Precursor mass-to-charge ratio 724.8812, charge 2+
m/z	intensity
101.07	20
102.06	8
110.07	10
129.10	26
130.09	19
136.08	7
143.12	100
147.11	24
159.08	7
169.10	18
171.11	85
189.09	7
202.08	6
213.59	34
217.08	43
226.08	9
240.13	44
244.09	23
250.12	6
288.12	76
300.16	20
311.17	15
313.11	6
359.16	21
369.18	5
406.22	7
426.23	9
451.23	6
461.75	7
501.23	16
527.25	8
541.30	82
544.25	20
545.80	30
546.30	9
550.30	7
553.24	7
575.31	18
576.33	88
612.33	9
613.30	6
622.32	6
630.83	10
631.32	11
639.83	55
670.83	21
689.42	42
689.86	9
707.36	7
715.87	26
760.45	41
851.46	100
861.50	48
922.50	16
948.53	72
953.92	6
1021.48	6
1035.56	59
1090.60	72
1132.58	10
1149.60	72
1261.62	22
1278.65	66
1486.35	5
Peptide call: AVENSSTAIGIRCK 99%
Modified residues: none; Formula: C59H105N19O21S; Calculated monoisotopic mass: 1447.7453 Da; Precursor mass error: +1.7 ppm; Cleavages seen: 11 of 13; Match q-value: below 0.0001; From protein: Proteasome subunit alpha type-3 (Psma3, O70435); Residues: 30-43; Taxon: Mus musculus; Precursor neutral mass: 1447.748 Da
Peak annotations:
143.12 → a2
576.33 → y5
171.11 → b2
1149.60 → y11
948.53 → y9
1278.65 → y12
1035.56 → y10
639.83 → y12++
861.50 → y8
689.42 → y6
760.45 → y7
715.87 → parent-H2O++
129.10 → y1-H2O
147.11 → y1
244.09 → internal EN
1261.62 → y12-NH3
300.16 → b3
130.09 → y1-NH3
575.31 → y11++
501.23 → b5
631.32 → y12-NH3++
630.83 → y12-H2O++
1132.58 → y11-NH3
226.08 → internal EN-H2O
102.06 → Imm-E
406.22 → y3
189.09 → internal ST
202.08 → internal NS
250.12 → y2

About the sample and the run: The specimen is from Mus musculus. Experimental condition: strain: C57BL/10J; extract: SDS lysate, MED FASP LysC and trypsin digest. For digestion, trypsin was used. Mass spectrometer Q Exactive HF, fragmentation HCD.